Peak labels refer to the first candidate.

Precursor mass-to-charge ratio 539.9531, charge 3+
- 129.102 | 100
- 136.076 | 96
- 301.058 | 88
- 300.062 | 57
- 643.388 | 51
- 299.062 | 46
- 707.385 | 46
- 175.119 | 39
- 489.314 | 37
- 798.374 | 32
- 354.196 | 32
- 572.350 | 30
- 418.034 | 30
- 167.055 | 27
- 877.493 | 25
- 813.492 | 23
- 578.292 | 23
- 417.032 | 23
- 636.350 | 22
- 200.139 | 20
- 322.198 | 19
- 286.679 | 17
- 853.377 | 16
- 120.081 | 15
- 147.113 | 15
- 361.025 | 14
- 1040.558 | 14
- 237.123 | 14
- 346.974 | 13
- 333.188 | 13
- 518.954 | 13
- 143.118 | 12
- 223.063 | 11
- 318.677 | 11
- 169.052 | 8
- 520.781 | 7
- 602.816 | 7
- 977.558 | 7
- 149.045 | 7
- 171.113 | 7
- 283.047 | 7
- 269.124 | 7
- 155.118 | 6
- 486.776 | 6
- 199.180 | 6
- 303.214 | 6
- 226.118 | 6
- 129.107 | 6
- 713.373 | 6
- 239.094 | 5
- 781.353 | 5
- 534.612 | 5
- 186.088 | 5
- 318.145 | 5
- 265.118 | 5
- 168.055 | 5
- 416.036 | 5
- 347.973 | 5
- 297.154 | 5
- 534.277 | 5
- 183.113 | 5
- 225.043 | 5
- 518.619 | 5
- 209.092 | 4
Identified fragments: 175.119 [y1], 303.214 [y2], 489.314 [y4], 636.350 [y5], 318.677 [y5(2+)], 707.385 [y6], 354.196 [y6(2+)], 877.493 [y8], 1040.558 [y9], 520.781 [y9(2+)], 578.292 [b5], 798.374 [b7], 572.350 [y5-64], 286.679 [y5-64(2+)], 643.388 [y6-64], 322.198 [y6-64(2+)], 813.492 [y8-64], 226.118 [b2-17], 297.154 [b3-17], 781.353 [b7-17], 518.619 [p-64(3+)], 534.277 [p-17(3+)], 136.076 [immonium Y], 534.612 [p-17(3+) 13C]
Sequence: KNATYYGIAM(ox)SVKR [99%]
Modifications: oxidation on M10; Monoisotopic mass: 1616.8345 Da; Precursor mass error: +1.9 ppm; Cleavages seen: 8 of 13; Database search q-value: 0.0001; Neutral mass: 1616.837 Da; Residues whose order the peaks leave open: K1-Y5, S11-V12

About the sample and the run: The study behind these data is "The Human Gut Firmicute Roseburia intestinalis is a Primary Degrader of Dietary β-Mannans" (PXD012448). The sample was sourced from Roseburia intestinalis L1-82. Recorded for this sample: strain: L1-82; genome: PRJNA30005; medium: YCFA with 0.5% glucose; time: mid-exponential phase. The protein sample was treated with trypsin for digestion. Which instrument and fragmentation? Q Exactive and HCD.